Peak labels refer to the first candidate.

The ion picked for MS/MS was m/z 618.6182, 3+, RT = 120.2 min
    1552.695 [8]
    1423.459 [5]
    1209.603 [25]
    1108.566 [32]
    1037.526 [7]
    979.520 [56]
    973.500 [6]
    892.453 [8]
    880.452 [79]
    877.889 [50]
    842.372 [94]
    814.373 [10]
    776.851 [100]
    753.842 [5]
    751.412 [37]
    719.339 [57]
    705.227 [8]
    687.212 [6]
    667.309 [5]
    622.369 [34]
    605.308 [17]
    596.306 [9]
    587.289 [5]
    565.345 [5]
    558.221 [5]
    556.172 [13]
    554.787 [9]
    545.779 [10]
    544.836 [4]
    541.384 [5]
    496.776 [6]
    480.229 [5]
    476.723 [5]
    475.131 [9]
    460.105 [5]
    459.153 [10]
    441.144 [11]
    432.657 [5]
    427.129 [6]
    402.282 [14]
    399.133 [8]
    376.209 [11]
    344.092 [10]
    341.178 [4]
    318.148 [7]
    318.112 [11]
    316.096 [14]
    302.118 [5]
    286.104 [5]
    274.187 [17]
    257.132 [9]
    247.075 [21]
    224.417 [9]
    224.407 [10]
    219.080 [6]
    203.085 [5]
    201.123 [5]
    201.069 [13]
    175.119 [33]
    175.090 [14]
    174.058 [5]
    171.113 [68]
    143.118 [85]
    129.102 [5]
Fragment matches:
175.119  y1+
274.187  y2+
402.282  y3+
565.345  y4+
622.369  y5+
751.412  y6+
376.209  y6++
880.452  y7+
979.520  y8+
1108.566  y9+
554.787  y9++
1209.603  y10+
605.308  y10++
719.339  y11++
1552.695  y12+
776.851  y12++
842.372  y13++
877.889  y14++
171.113  b2+
545.779  y9-H2O++
596.306  y10-H2O++
143.118  a2+
175.090  int AM-CO
203.085  int AM
219.080  int MD-CO
247.075  int MD
316.096  int DC[+125.0477]-CO
318.112  int AMD
344.092  int DC[+125.0477]
441.144  int C[+125.0477]TE-H2O
459.153  int C[+125.0477]TE
475.131  int MDC[+125.0477]
558.221  int C[+125.0477]TEV
Top hit: VAMDC[+125.0477]TEVEEGYKVR - high, 99%
Monoisotopic mass: 1852.8335 Da
Precursor mass error: -0.4 ppm
Matched intensity: 83%
Bond coverage: 14 of 14
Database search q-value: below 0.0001
Precursor neutral mass: 1852.833 Da

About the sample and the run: The biological source of the sample is Drosophila melanogaster. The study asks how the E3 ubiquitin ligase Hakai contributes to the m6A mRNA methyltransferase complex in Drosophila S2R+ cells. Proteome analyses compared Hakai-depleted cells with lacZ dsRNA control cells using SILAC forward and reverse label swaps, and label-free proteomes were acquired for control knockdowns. Conditions of this sample: strain: S2R+; material: cells; genotype: control knockdown (lacZ dsRNA). The digest was prepared with trypsin. Instrument: Q Exactive Plus (fragmentation by HCD).